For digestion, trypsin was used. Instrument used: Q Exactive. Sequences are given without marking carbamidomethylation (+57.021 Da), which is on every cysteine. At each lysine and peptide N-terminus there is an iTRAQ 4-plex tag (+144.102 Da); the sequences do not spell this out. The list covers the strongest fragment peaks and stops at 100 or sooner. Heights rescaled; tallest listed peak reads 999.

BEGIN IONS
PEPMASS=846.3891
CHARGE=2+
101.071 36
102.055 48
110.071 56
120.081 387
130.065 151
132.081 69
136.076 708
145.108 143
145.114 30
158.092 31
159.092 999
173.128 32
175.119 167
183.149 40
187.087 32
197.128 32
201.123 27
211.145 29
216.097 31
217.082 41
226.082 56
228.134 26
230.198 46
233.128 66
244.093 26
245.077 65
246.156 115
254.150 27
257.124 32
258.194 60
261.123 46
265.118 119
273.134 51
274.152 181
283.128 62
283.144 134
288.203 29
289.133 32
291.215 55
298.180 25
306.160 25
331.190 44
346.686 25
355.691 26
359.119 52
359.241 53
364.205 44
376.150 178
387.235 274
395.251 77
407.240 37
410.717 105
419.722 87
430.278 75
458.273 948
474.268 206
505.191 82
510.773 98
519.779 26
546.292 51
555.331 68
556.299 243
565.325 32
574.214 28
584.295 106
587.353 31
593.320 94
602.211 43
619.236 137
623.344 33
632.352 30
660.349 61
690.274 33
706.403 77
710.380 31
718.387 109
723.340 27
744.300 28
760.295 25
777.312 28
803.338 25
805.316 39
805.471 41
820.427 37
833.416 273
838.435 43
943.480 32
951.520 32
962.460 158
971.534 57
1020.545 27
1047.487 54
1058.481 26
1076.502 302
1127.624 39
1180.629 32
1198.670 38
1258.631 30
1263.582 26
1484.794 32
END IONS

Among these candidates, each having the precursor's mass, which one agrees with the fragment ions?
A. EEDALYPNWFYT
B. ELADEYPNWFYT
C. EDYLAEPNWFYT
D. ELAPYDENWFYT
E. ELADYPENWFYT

Result: D, ELAPYDENWFYT.

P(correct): 0.99
Interpreted peaks: 283.128 (y2) | 274.152 (b1) | 387.235 (b2) | 458.273 (b3) | 555.331 (b4) | 718.387 (b5) | 833.416 (b6) | 962.460 (b7) | 1076.502 (b8) | 102.055 (y1-H2O) | 265.118 (y2-H2O) | 1058.481 (b8-H2O) | 246.156 (a1) | 359.241 (a2) | 430.278 (a3) | 216.097 (internal EN-CO) | 217.082 (internal DE-CO) | 226.082 (internal EN-H2O) | 233.128 (internal PY-CO) | 244.093 (internal EN) | 245.077 (internal DE) | 261.123 (internal PY) | 359.119 (internal DEN) | 376.150 (internal PYD) | 505.191 (internal PYDE) | 619.236 (internal PYDEN) | 805.316 (internal PYDENW) | 120.081 (F immonium) | 136.076 (Y immonium) | 159.092 (W immonium) | 145.108 (tag ion)